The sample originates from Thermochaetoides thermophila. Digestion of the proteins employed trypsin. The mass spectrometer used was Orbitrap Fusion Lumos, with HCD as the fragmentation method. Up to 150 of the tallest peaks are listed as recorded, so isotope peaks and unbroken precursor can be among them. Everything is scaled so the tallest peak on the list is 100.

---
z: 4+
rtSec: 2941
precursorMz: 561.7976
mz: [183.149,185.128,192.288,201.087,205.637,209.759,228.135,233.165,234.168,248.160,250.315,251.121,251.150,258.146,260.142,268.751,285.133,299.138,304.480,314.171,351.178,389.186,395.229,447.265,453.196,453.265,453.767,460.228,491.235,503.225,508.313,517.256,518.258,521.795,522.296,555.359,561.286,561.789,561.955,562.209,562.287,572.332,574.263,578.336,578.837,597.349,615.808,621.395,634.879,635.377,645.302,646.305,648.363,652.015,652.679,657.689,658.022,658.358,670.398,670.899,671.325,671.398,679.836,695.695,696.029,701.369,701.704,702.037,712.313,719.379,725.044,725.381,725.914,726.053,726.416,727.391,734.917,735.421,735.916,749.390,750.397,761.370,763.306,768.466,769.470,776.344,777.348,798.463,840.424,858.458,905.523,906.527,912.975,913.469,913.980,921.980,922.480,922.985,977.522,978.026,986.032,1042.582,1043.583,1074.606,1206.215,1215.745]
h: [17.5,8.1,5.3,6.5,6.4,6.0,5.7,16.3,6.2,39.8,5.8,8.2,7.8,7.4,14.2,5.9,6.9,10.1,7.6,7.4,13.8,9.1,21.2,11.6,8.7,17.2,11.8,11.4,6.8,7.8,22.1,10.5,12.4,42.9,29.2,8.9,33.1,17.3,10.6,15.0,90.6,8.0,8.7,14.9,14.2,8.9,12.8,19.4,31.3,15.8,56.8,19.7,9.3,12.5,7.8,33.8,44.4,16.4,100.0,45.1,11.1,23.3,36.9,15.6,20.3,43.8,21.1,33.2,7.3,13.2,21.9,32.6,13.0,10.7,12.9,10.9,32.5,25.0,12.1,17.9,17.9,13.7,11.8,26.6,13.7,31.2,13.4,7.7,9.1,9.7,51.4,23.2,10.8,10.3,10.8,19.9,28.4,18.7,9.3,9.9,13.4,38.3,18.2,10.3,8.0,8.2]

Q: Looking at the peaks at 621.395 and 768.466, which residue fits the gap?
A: It works out to 147.071, which fits phenylalanine (F) (residue mass 147.068).

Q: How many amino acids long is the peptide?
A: Its length is 19 residues.

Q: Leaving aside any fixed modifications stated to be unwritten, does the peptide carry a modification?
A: No, nothing to report.

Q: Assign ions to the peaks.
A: y2 at 248.160, y3 at 395.229, y4 at 508.313, y5 at 621.395, y6 at 768.466, y7 at 905.523, y7++ at 453.265, y8 at 1042.582, y8++ at 521.795, y9++ at 578.336, y10++ at 634.879, y11++ at 670.398, y11+++ at 447.265, y12++ at 734.917, y15++ at 921.980, y16++ at 986.032, y16+++ at 657.689, y17+++ at 701.369, y18+++ at 725.044, b6 at 645.302, b7 at 776.344, b8++ at 453.196, y12-H2O++ at 725.914, y15-H2O++ at 912.975, y16-NH3++ at 977.522, AL internal at 185.128, EA internal at 201.087, IH internal at 251.150, KE internal at 258.146, MK internal at 260.142, HF internal at 285.133, EAL internal at 314.171, MKE internal at 389.186, MKEN internal at 503.225, y7++ isotope at 453.767, y8++ isotope at 522.296, y9++ isotope at 578.837, y10++ isotope at 635.377, b6 isotope at 646.305, y16+++ isotope at 658.022, y16+++ 2nd isotope at 658.358, y11++ isotope at 670.899, y11++ 2nd isotope at 671.398, y17+++ isotope at 701.704, y17+++ 2nd isotope at 702.037, y18+++ isotope at 725.381, y12-H2O++ isotope at 726.416, y12++ isotope at 735.421, y12++ 2nd isotope at 735.916, y6 isotope at 769.470, b7 isotope at 777.348, y7 isotope at 906.527, y15-H2O++ isotope at 913.469, y15++ isotope at 922.480, y15++ 2nd isotope at 922.985, y16-NH3++ isotope at 978.026, y8 isotope at 1043.583

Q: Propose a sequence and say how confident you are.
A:
- AAMKENMEALIHHFLLFTK - very strong, 99%

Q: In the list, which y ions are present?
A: y2, y3, y4, y5, y6, y7, y8, y9, y10, y11, y12, y15, y16, y17 and y18.

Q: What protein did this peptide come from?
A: NADH-ubiquinone oxidoreductase 49 kDa subunit-like protein (CTHT_0057080, G0SCG0, Chaetomium thermophilum), residues 412 to 430.